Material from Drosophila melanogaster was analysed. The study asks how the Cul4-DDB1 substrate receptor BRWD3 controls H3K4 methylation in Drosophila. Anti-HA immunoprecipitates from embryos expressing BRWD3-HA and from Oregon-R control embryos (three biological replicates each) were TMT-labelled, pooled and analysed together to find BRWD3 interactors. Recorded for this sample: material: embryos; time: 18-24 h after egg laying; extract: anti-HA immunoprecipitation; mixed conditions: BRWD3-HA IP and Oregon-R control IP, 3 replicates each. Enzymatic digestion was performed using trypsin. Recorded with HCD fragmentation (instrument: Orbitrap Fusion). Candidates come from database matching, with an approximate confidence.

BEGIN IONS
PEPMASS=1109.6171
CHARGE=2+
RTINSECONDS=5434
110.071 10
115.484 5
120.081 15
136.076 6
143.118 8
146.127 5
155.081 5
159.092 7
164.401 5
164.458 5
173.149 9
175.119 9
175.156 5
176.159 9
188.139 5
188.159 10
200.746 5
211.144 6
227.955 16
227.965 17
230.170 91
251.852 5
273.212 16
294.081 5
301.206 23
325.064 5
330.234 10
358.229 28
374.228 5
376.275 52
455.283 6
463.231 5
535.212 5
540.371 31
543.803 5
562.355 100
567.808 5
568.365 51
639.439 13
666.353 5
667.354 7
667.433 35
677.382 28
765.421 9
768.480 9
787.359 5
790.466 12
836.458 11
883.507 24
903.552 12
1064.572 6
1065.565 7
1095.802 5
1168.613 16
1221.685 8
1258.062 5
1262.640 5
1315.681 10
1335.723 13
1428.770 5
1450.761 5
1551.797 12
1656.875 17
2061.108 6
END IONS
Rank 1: [TMT6plex]-AGPIVTDNGNFLLDWK[TMT6plex], very strong
Backbone bonds with an ion: 14 of 15; Observed mass: 2217.220 Da
Explained peaks: 120.081 -> imm. F; 155.081 -> int GP; 159.092 -> imm. W; 211.144 -> int PI; 230.170 -> intact tag; 273.212 -> a1; 301.206 -> b1; 330.234 -> a2; 358.229 -> b2; 376.275 -> y1; 455.283 -> b3; 540.371 -> a4; 562.355 -> y2; 568.365 -> b4; 639.439 -> a5; 667.433 -> b5; 677.382 -> y3; 768.480 -> b6; 790.466 -> y4; 883.507 -> b7; 903.552 -> y5; 1168.613 -> b10; 1221.685 -> y8; 1315.681 -> b11; 1335.723 -> y9; 1428.770 -> b12; 1450.761 -> y10; 1551.797 -> y11; 1656.875 -> b14